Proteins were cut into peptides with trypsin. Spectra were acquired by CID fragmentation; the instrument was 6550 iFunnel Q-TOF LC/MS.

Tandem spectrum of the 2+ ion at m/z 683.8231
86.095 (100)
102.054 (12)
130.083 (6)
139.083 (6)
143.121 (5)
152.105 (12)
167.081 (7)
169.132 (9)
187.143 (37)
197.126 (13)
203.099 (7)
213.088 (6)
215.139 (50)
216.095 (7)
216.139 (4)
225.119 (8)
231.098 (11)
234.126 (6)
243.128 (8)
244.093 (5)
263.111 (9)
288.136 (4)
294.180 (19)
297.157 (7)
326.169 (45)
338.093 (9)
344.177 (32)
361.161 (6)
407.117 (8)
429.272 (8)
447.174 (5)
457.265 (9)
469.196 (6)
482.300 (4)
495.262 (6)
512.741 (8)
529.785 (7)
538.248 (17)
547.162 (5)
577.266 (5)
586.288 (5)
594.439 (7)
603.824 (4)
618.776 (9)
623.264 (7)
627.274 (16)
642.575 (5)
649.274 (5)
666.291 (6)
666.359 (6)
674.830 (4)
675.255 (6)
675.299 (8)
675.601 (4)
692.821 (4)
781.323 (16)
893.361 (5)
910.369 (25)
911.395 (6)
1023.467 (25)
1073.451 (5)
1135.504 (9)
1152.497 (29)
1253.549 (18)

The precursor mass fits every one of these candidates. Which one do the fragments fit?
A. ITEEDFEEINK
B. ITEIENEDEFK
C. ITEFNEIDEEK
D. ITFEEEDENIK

The peptide is ITEIENEDEFK (B). Match counts for b and y ions: 6 for A, 12 for B, 6 for C and 4 for D.

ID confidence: confident
Assigned peaks: Imm-L/I at 86.095 | b2 at 215.139 | b3-H2O at 326.169 | a2 at 187.143 | b3 at 344.177 | y9 at 1152.497 | y7 at 910.369 | y8 at 1023.467 | y2 at 294.180 | y10 at 1253.549 | y4 at 538.248 | y6 at 781.323 | y10^2 at 627.274 | b2-H2O at 197.126 | Imm-E at 102.054 | TE internal at 231.098 | y10-NH3^2 at 618.776 | b4 at 457.265 | precursor-NH3^2 at 675.299 | a4 at 429.272 | EN-CO internal at 216.095 | TE-CO internal at 203.099 | TE-H2O internal at 213.088 | y1-NH3 at 130.083 | y7-NH3^2 at 447.174 | y7-NH3 at 893.361 | b9 at 1073.451 | EN internal at 244.093 | y5-H2O at 649.274 | precursor-H2O^2 at 674.830